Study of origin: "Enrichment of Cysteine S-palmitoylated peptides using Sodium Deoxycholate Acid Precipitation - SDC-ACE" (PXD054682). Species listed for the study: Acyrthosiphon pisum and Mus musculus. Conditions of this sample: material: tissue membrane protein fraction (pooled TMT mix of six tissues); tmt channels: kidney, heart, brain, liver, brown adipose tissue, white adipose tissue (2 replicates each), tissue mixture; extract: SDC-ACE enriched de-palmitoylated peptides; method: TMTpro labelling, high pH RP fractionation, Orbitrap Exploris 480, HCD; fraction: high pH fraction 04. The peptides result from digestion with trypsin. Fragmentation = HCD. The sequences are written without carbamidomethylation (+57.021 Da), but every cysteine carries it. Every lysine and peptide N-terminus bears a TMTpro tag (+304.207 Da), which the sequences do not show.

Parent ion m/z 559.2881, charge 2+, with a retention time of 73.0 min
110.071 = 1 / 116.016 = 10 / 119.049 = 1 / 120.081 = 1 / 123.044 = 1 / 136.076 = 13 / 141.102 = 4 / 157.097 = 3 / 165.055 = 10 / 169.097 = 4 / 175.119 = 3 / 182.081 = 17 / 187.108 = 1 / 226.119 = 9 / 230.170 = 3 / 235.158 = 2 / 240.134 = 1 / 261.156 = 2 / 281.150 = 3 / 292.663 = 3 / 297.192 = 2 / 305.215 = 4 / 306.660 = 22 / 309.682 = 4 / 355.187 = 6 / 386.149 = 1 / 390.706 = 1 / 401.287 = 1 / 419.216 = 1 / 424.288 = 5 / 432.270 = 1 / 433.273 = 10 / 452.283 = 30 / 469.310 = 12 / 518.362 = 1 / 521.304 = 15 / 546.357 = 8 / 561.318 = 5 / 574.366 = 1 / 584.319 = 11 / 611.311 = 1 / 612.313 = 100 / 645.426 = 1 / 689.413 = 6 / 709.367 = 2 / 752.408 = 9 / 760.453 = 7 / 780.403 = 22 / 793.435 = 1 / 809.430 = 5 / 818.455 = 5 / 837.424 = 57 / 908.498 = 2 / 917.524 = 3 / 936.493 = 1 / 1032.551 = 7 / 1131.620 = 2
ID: FCPAGVY
Conf.: secure
Calculated mass: 1116.5599 Da
Mass error: +1.6 ppm
Explained intensity: 65%
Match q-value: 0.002
Measured neutral mass: 1116.562 Da
Specificity: one end was not made by the enzyme
Peak identities: 612.313 b2; 837.424 b5; 452.283 b1; 780.403 b4; 182.081 y1; 136.076 imm. Y; 584.319 a2; 752.408 a4; 226.119 PAG internal; 809.430 a5; 424.288 a1; 169.097 PA internal; 305.215 intact tag; 141.102 PA-CO internal; 281.150 y2; 157.097 GV internal; 908.498 a6; 709.367 b3; 936.493 b6; 120.081 imm. F; 386.149 CPAG internal